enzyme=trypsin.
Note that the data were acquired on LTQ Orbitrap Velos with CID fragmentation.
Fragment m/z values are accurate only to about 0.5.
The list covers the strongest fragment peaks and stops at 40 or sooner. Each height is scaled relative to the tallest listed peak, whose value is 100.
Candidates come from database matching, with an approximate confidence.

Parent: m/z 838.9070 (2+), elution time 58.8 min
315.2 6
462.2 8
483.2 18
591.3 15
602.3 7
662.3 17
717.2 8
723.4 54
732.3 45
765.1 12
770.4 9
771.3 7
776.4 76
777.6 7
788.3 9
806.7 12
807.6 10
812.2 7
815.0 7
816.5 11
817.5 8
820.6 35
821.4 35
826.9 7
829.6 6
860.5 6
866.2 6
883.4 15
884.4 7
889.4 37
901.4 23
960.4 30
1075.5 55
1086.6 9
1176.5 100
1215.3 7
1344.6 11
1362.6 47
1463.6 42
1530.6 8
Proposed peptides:
1. NVTWTDALNAEESVK 0.99
Mods: none; Elemental formula: C72H113N19O27; Precursor neutral mass: 1675.799 Da; Order taken from the database: N1-V2, S13-V14
Fragment annotation:
* 462.2 = y(4)
* 483.2 = b(4)-H2O
* 591.3 = y(5)
* 602.3 = b(5)
* 662.3 = y(6)
* 717.2 = b(6)
* 723.4 = y(13)-H2O²⁺
* 732.3 = y(13)²⁺
* 770.4 = b(7)-H2O
* 776.4 = y(7)
* 788.3 = b(7)
* 883.4 = b(8)-H2O
* 889.4 = y(8)
* 901.4 = b(8)
* 960.4 = y(9)
* 1075.5 = y(10)
* 1086.6 = b(10)
* 1176.5 = y(11)
* 1344.6 = b(12)
* 1362.6 = y(12)
* 1463.6 = y(13)
* 1530.6 = b(14)